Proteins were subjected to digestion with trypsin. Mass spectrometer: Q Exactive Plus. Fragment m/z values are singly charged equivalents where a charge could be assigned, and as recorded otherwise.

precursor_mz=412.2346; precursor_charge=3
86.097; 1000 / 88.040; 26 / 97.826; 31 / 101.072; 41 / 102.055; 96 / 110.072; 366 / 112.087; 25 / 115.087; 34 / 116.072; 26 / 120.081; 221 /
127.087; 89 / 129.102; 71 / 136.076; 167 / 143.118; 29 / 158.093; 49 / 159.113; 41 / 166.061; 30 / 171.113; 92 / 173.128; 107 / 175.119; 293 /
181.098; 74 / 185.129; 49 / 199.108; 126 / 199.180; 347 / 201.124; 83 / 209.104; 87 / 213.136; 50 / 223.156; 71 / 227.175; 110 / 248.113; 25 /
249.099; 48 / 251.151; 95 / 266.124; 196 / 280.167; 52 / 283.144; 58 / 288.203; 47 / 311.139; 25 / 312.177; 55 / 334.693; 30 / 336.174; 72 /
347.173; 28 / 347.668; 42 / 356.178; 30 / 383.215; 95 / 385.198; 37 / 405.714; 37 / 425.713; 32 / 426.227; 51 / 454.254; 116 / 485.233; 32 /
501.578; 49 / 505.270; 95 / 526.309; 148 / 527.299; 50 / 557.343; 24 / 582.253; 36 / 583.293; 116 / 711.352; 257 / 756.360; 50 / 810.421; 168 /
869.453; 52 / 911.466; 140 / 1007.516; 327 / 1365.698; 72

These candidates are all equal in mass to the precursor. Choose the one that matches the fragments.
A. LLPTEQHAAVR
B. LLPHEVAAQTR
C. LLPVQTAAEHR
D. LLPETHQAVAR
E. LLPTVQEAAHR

Option: E; peptide: LLPTVQEAAHR.

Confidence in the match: 99%
Fragment annotation:
m/z 175.119: y1+
m/z 312.177: y2+
m/z 383.215: y3+
m/z 454.254: y4+
m/z 583.293: y5+
m/z 711.352: y6+
m/z 356.178: y6++
m/z 810.421: y7+
m/z 405.714: y7++
m/z 911.466: y8+
m/z 227.175: b2+
m/z 158.093: y1-NH3+
m/z 283.144: y5-H2O++
m/z 347.173: y6-H2O++
m/z 347.668: y6-NH3++
m/z 199.180: a2+
m/z 171.113: internal-PT-CO
m/z 173.128: internal-TV-CO
m/z 181.098: internal-PT-H2O
m/z 199.108: internal-PT
m/z 201.124: internal-TV
m/z 209.104: internal-AH
m/z 86.097: imm L/I
m/z 101.072: imm Q
m/z 102.055: imm E
m/z 110.072: imm H
m/z 112.087: imm R-NH3